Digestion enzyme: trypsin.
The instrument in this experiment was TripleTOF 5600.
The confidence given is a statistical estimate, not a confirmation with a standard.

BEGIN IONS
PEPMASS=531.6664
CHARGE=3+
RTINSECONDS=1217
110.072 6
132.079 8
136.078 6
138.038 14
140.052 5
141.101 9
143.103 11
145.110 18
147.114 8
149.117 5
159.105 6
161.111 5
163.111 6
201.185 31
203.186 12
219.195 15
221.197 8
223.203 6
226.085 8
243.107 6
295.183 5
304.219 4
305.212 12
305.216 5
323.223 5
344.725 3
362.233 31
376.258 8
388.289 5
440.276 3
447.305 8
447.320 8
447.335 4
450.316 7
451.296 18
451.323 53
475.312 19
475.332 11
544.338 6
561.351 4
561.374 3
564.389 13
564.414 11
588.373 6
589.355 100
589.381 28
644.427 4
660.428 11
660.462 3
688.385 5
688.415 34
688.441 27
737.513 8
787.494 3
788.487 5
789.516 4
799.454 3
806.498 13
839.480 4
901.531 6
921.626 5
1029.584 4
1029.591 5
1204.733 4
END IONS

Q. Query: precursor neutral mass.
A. Subtract 1.00728 from the m/z and multiply the result by 3: 1591.977 Da.

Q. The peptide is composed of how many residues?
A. 9 amino acid residues.

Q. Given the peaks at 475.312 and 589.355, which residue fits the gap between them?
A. Observed 114.043, residue mass 114.043, matched to asparagine (N).

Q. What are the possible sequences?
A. (itraq8)-GLNVVNQIK(itraq8)
Reliability: 0.99

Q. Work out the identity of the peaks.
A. b3 at 589.36 | y1 at 451.32 | b4 at 688.42 | b1 at 362.23 | b2 at 475.31 | y2 at 564.39 | y4 at 806.50 | tag ion at 305.21 | a4 at 660.43 | a2 at 447.32 | b6 at 901.53 | y4-H2O at 788.49 | b7 at 1029.59 | b5 at 787.49

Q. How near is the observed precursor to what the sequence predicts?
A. The deviation from the calculated m/z of 531.6696 is -6.1 ppm.

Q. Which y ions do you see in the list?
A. y1, y2 and y4.